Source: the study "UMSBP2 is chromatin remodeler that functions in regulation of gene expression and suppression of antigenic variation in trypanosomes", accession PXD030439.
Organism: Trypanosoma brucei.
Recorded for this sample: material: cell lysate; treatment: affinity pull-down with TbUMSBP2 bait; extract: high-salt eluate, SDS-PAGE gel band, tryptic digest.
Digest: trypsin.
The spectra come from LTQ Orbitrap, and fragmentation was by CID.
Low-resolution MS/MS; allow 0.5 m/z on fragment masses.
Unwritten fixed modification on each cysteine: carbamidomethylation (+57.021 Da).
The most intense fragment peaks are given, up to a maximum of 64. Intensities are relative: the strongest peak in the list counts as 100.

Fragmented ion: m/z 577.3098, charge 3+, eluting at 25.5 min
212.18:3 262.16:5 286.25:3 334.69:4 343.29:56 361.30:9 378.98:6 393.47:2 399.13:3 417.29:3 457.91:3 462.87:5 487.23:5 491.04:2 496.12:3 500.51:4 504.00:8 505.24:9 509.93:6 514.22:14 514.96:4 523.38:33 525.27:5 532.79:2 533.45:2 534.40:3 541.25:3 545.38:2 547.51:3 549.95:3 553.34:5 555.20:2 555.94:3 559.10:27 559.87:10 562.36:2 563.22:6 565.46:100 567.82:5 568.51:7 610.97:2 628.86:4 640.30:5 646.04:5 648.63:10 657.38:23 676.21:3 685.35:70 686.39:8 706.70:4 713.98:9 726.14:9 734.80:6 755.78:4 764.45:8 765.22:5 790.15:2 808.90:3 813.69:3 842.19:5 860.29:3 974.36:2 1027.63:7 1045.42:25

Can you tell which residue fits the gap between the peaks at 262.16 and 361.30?
The observed gap, 99.14, agrees with the residue mass of valine (V), 99.07.

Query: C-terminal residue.
R, arginine.

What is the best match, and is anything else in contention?
#1 DSTLGKVDTGAPNIVSR (confident)

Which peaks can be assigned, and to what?
y6: 685.35
y6^2: 343.29
b11^2: 523.38
b11: 1045.42
y13^2: 657.38
b11-H2O^2: 514.22
y13-H2O^2 or y13-NH3^2: 648.63
y3: 361.30
y14^2: 713.98
y6 isotope: 686.39
y15^2: 764.45
y2: 262.16
y9^2: 457.91
b4: 417.29
b10: 974.36

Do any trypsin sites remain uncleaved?
1, located after K6.

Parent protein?
ATP synthase subunit alpha, mitochondrial (Tb427.07.7420, Q9GS23), residues 160 to 176.